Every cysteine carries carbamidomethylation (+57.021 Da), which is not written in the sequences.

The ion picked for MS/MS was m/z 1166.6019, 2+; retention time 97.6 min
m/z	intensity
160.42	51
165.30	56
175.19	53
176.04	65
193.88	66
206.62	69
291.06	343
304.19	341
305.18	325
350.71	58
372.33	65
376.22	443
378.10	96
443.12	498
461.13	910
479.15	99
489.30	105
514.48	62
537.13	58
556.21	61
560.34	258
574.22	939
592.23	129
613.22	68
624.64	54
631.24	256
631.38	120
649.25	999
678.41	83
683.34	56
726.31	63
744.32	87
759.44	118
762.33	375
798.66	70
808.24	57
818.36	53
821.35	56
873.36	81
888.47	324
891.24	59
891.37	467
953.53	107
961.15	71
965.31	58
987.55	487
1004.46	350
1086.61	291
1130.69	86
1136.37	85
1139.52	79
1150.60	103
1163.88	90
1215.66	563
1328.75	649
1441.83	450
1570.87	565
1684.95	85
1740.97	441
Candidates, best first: {"[+27.9949]-M[+15.9949]DSTLGLEIIEVVEQAAIASAK": "fairly high, 85%"}
Modified residues: formylation on the N-terminus and oxidation on M1
Calculated mass: 2331.1879 Da
Backbone bonds with an ion: 19 of 21
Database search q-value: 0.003
Protein match: D-fructose 1,6-bisphosphatase class 2/sedoheptulose 1,7-bisphosphatase (slr2094, P73922)
Protein positions: 1-22
Organism: Synechocystis sp.
Measured neutral mass: 2331.189 Da
Stretches of unproven order: S20-K22
Peak assignments:
160.42	51	?
165.30	56	?
175.19	53	?
176.04	65	b1
193.88	66	?
206.62	69	?
291.06	343	b2
304.19	341	?
305.18	325	y3
350.71	58	?
372.33	65	?
376.22	443	y4
378.10	96	b3
443.12	498	?
461.13	910	b4-H2O
479.15	99	b4
489.30	105	y5
514.48	62	?
537.13	58	?
556.21	61	?
560.34	258	y6
574.22	939	b5-H2O
592.23	129	b5
613.22	68	?
624.64	54	?
631.24	256	b6-H2O
631.38	120	y7
649.25	999	b6
678.41	83	?
683.34	56	?
726.31	63	?
744.32	87	b7-H2O
759.44	118	y8
762.33	375	b7
798.66	70	?
808.24	57	?
818.36	53	?
821.35	56	?
873.36	81	b8-H2O
888.47	324	y9
891.24	59	?
891.37	467	b8
953.53	107	?
961.15	71	?
965.31	58	?
987.55	487	y10
1004.46	350	b9
1086.61	291	y11
1130.69	86	?
1136.37	85	?
1139.52	79	?
1150.60	103	?
1163.88	90	?
1215.66	563	y12
1328.75	649	y13
1441.83	450	y14
1570.87	565	y15
1684.95	85	?
1740.97	441	y17

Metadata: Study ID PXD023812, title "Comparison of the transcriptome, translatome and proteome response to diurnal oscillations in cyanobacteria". organism=Synechocystis sp. PCC 6803 substr. GT-I. Recorded for this sample: strain: PCC 6803 substrain GT-I; material: cells; medium: BG-11; setting: turbidostat photobioreactor, artificial day-night light regime, 7% CO2. For digestion, trypsin was used. Precursors were fragmented using HCD; instrument: Q Exactive HF.